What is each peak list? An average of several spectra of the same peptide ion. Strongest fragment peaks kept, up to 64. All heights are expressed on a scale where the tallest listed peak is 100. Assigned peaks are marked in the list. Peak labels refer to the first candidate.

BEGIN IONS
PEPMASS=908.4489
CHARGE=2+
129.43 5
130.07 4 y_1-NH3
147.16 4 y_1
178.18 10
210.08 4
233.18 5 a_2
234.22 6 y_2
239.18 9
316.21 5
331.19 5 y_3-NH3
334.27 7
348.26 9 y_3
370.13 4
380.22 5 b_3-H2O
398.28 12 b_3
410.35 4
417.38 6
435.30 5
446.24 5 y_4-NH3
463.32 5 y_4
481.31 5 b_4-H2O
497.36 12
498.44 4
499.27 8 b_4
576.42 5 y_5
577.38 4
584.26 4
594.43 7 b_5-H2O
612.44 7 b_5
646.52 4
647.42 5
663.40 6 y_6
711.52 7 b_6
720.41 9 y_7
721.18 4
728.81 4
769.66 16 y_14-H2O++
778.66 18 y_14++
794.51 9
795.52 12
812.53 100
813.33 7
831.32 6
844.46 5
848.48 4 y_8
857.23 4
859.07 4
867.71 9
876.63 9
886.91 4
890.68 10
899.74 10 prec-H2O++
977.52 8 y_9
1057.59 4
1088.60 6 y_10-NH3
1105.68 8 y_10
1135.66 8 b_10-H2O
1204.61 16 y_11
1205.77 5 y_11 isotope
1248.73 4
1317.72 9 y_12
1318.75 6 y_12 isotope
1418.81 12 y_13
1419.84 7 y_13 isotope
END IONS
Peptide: M[+15.9949]LHTIVQEQGSLDNSK [99%]
Molecular formula: C75H126N22O28S | Explained intensity: 47% | Bonds covered: 14 of 15

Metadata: The specimen is from Zea mays. The experiment used HCD for fragmentation. Fragment m/z values are accurate only to about 0.5.